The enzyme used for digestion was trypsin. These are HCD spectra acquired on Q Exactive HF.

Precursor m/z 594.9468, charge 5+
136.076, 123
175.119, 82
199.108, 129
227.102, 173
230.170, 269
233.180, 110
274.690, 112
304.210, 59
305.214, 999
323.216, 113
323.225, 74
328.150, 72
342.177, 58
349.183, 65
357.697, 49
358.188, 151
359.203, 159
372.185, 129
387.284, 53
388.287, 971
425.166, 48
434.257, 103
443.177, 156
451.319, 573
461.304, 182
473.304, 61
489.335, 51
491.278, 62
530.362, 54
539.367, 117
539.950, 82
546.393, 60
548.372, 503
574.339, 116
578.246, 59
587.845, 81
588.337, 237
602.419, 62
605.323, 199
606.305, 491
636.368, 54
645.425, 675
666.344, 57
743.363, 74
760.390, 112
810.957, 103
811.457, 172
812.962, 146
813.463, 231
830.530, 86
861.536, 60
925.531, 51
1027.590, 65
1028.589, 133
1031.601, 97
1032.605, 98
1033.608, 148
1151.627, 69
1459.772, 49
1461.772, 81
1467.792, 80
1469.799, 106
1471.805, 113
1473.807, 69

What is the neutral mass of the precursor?
2969.698 Da; that is (m/z − 1.00728) times 5.

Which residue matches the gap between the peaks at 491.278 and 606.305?
With a residue mass of 115.027, asparagine (N) with deamidation matches the gap of 115.027.

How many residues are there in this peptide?
It contains 15 residues.

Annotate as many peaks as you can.
y1+ 451.319, y2+ 548.372, y2++ 274.690, y3+ 645.425, y3++ 323.216, y4++ 539.367, b1+ 434.257, b2+ 491.278, b3+ 606.305, b4+ 743.363, b4++ 372.185, b5++ 588.337, b9+++ 539.950, y2-H2O+ 530.362, int PET 328.150, int PETD 443.177, imm Y 136.076, cleaved tag 305.214

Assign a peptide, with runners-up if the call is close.
[+304.2071]-EGN[+0.9840]HK[+304.2071]PETDYLK[+304.2071]PPK[+304.2071]
Assignment confidence: high

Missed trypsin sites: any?
Missed sites: 0.

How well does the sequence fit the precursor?
The expected m/z is 594.9466, making the error +0.3 ppm.

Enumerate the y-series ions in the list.
y1, y2, y3 and y4.

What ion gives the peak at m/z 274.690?
m/z 274.690 corresponds to y2++, i.e. the last 2 residues (PK), charge 2+.